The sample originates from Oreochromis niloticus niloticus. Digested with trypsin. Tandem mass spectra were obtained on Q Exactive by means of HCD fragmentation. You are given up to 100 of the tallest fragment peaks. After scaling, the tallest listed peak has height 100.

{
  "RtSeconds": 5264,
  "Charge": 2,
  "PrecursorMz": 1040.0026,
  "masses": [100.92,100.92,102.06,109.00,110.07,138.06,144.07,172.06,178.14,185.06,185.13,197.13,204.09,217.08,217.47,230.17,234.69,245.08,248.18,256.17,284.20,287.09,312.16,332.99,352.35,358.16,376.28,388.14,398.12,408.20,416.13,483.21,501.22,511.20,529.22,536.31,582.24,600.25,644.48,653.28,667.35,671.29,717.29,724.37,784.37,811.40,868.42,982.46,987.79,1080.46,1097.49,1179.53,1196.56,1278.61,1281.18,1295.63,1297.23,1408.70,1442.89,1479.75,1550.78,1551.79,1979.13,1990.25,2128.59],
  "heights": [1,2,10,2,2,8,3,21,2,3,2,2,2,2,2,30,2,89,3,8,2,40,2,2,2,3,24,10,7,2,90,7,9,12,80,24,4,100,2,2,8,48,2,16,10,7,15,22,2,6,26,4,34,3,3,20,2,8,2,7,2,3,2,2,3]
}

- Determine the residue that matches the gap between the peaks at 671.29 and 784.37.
  Observed difference: 113.08. Matching residue: leucine or isoleucine (L/I). Residue mass: 113.08.

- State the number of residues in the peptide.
  Its length is 17 residues.

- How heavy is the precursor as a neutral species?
  That works out to 2077.991 Da: (m/z − 1.00728) × 2.

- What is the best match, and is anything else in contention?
  1. [Acetyl]-EDEIAALVVDNGSGMC[Carbamidomethyl]K[TMT6plex] | 0.99

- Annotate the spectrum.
  imm. E: 102.06
a1: 144.07
b1: 172.06
internal IA: 185.13
internal DE-CO: 217.08
intact tag: 230.17
internal DE: 245.08
internal IAA: 256.17
internal ALV: 284.20
b2: 287.09
internal DEI: 358.16
y1: 376.28
a3: 388.14
b3-H2O: 398.12
b3: 416.13
a4: 501.22
b4-H2O: 511.20
b4: 529.22
y2: 536.31
b5-H2O: 582.24
b5: 600.25
b6-H2O: 653.28
y3: 667.35
b6: 671.29
y4: 724.37
b7: 784.37
y5: 811.40
y6: 868.42
y7: 982.46
y8-NH3: 1080.46
y8: 1097.49
y9-NH3: 1179.53
y9: 1196.56
y10-NH3: 1278.61
y10: 1295.63
y11: 1408.70
y12: 1479.75
y13: 1550.78
y13 iso1: 1551.79

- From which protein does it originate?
  Actin, cytoplasmic 1 (LOC100694183, A0A669E6K1), residues 2 to 18 (shared; other genes: 3).

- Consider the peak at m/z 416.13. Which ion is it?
  It is b3 at m/z 416.13: the first 3 residues (EDE), charge 1+.